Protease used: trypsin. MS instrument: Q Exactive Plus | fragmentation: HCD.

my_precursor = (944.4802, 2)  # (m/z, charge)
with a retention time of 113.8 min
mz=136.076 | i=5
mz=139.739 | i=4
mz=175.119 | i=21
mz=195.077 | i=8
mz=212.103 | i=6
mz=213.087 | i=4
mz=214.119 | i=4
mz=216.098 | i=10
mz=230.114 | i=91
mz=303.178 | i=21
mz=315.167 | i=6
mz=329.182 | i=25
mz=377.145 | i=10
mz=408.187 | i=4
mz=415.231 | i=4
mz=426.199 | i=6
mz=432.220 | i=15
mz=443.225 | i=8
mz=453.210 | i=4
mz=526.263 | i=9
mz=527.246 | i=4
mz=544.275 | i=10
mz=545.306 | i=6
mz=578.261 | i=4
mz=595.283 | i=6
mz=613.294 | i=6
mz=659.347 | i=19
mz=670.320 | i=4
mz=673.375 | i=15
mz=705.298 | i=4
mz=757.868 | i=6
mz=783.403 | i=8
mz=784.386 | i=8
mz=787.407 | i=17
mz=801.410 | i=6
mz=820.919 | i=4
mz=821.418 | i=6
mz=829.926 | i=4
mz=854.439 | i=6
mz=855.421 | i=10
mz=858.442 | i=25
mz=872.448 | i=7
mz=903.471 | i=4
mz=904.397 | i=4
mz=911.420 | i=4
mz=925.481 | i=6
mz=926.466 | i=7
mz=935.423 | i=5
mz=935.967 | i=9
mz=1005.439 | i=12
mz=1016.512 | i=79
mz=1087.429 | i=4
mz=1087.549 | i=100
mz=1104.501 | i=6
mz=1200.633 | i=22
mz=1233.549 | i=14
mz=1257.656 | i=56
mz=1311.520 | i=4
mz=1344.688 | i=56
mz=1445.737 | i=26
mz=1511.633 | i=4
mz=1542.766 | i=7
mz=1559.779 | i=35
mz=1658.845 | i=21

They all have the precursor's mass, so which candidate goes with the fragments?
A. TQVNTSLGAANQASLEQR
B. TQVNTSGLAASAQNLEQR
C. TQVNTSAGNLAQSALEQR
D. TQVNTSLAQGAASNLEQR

B (TQVNTSGLAASAQNLEQR). The b and y ions that match come to 18 for A, 22 for B, 14 for C and 15 for D.

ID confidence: 99%
Fragment annotation: 175.119 y1 | 212.103 b2-H2O | 213.087 b2-NH3 | 214.119 int(VN) | 216.098 int(NT) | 230.114 b2 | 303.178 y2 | 315.167 int(VNT) | 329.182 b3 | 415.231 a4 | 426.199 b4-NH3 | 432.220 y3 | 443.225 b4 | 526.263 b5-H2O | 527.246 b5-NH3 | 544.275 b5 | 545.306 y4 | 613.294 b6-H2O | 659.347 y5 | 670.320 b7-H2O | 783.403 b8-H2O | 784.386 b8-NH3 | 787.407 y6 | 801.410 b8 | 820.919 y16-H2O^2 | 821.418 y16-NH3^2 | 829.926 y16^2 | 854.439 b9-H2O | 855.421 b9-NH3 | 858.442 y7 | 872.448 b9 | 925.481 b10-H2O | 926.466 b10-NH3 | 935.967 p-NH3^2 | 1016.512 y9 | 1087.549 y10 | 1200.633 y11 | 1257.656 y12 | 1344.688 y13 | 1445.737 y14 | 1542.766 y15-NH3 | 1559.779 y15 | 1658.845 y16